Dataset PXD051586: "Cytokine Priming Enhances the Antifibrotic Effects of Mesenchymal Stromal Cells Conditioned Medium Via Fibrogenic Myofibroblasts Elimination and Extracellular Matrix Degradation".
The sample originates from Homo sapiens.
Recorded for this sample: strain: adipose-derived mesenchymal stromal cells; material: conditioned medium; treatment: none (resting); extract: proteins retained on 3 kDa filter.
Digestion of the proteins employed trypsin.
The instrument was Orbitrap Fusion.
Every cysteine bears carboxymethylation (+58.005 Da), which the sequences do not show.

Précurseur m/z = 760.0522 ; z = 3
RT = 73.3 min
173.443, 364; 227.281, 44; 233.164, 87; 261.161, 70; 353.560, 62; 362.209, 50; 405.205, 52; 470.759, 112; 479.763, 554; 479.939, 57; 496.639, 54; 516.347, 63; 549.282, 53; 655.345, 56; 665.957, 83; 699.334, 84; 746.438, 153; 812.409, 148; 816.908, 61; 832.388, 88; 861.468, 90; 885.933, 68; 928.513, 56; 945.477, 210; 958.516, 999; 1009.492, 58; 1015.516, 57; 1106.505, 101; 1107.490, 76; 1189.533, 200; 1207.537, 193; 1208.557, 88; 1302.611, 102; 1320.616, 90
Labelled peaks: 516.347 is y4 | 746.438 is y6 | 861.468 is y7 | 958.516 is y8 | 479.763 is y8++ | 816.908 is y14++ | 1009.492 is y17++ | 261.161 is b2 | 362.209 is b3 | 832.388 is b7 | 945.477 is b8 | 1106.505 is b9 | 1207.537 is b10 | 1320.616 is b11 | 470.759 is y8-H2O++ | 1189.533 is b10-H2O | 1302.611 is b11-H2O | 233.164 is a2
Peptide matches:
#1 LFTFHADICTLPDTEKQIK - confident, 99%
Error: -0.2 ppm
Backbone bonds with an ion: 11 of 18
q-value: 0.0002
Protein: Albumin (ALB, P02769)
Protein positions: 529-547
Organism: Bos taurus